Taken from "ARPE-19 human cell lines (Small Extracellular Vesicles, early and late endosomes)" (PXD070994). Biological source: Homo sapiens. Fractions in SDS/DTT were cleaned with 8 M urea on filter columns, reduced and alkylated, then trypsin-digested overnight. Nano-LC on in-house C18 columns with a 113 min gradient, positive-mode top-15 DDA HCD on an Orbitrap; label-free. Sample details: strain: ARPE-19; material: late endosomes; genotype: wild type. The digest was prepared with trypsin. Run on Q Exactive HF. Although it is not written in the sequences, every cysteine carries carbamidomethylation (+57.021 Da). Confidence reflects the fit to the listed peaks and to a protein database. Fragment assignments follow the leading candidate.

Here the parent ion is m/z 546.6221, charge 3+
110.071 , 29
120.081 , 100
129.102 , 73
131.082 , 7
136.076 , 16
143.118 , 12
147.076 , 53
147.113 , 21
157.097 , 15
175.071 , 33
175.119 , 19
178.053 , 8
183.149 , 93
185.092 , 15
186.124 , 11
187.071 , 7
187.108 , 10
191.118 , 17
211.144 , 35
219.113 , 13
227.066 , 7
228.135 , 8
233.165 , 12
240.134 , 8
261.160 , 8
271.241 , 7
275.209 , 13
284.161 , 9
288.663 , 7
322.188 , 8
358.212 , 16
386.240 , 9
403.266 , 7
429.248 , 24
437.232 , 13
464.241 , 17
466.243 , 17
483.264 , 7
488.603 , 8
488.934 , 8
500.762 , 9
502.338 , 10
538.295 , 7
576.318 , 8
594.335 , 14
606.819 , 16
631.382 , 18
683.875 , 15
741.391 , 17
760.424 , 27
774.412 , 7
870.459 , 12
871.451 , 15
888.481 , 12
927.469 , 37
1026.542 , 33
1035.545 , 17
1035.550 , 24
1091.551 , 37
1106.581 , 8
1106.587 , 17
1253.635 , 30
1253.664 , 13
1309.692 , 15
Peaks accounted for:
120.081	Imm-F
129.102	y1-18
147.076	a2
147.113	y1
175.071	b2
275.209	y2
358.212	internal PIF
386.240	y3-17
403.266	y3
429.248	internal PIFA
488.603	y12^3
488.934	y12^3 13C
502.338	y4
576.318	internal PIFAF
631.382	y5
683.875	y11^2
760.424	y6
870.459	y7-18
871.451	y7-17
888.481	y7
1035.545	y8
1106.581	y9
1253.664	y10
What it could be:
1. SSPIFAFQEEVQKK: 99%
PTMs: none
Elemental formula: C75H116N18O23
Calculated monoisotopic mass: 1636.8461 Da
Mass error: -1.0 ppm
Explained intensity: 43%
Cleavages seen: 12 of 13
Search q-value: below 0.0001
Protein: Lysosomal proton-coupled steroid conjugate and bile acid symporter SLC46A3 (SLC46A3, Q7Z3Q1)
Protein positions: 55-68
Taxon: Homo sapiens
Measured neutral mass: 1636.844 Da
Order taken from the database: none